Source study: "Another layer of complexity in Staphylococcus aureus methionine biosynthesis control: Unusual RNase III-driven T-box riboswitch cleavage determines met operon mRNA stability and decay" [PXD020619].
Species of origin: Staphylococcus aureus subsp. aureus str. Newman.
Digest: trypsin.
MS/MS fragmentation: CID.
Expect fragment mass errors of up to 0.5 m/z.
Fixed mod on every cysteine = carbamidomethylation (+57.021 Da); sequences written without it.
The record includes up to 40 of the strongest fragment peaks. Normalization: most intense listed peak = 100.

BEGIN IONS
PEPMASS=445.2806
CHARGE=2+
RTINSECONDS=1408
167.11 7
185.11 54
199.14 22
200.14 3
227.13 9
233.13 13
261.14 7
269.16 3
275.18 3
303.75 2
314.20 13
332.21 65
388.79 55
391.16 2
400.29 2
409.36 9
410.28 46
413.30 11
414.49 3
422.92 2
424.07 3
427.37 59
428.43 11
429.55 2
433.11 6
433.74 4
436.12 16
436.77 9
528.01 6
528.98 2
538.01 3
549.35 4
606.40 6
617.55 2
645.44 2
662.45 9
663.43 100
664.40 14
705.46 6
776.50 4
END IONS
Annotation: 185.11 -> y1; 314.20 -> y2; 413.30 -> y3; 549.35 -> y4; 275.18 -> y4 2+; 606.40 -> y5; 303.75 -> y5 2+; 663.43 -> y6; 332.21 -> y6 2+; 776.50 -> y7; 388.79 -> y7 2+; 227.13 -> b2; 705.46 -> b7; 167.11 -> y1-H2O; 645.44 -> y6-H2O; 199.14 -> a2; 436.12 -> precursor-H2O 2+; 414.49 -> y3 M+1; 664.40 -> y6 M+1
Candidates, best first:
#1 LLGGK(+8)VER(+10) [near certain, 99%]
Mass error: -5.1 ppm
Explained intensity: 66%
Bonds covered: 7 of 7
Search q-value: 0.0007
Source protein: GMP synthase [glutamine-hydrolyzing] (guaA, A6QE71)
Position in protein: 95-102